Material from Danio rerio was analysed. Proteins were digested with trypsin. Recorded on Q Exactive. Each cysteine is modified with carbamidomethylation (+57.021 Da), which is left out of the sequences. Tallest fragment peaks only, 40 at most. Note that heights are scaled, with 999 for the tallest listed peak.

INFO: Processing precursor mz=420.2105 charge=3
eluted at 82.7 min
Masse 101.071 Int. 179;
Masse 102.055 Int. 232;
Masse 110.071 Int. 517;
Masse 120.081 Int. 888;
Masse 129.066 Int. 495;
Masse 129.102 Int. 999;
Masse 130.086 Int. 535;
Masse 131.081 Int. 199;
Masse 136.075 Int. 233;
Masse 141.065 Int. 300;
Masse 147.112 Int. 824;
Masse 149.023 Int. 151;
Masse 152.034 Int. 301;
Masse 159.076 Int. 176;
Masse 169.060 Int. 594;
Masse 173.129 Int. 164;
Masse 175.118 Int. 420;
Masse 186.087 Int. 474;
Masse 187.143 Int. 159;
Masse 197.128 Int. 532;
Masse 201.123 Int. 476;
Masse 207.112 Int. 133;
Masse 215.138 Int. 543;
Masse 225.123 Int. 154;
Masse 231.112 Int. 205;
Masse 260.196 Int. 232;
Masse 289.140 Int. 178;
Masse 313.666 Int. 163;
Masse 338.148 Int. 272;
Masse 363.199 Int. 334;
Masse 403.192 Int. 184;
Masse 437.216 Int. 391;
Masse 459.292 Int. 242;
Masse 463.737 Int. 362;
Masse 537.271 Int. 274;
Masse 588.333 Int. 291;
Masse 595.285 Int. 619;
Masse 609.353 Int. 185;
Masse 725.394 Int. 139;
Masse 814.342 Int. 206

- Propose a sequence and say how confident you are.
  * GQFSNHEAQIK (0.99)

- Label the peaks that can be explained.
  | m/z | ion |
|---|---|
| 129.10 | y1-H2O |
| 120.08 | immonium F |
| 147.11 | y1 |
| 169.06 | b2-NH3 |
| 130.09 | y1-NH3 |
| 110.07 | immonium H |
| 186.09 | b2 |
| 463.74 | y8²⁺ |
| 363.20 | y6²⁺ |
| 588.33 | y5 |
| 537.27 | y9²⁺ |
| 459.29 | y4 |
| 260.20 | y2 |
| 102.06 | immonium E |
| 101.07 | immonium Q |
| 725.39 | y6 |

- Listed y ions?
  y1, y2, y4, y5, y6, y8 and y9.

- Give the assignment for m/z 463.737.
  m/z 463.737 is labelled y8²⁺, which refers to the last 8 residues (SNHEAQIK), charge 2+.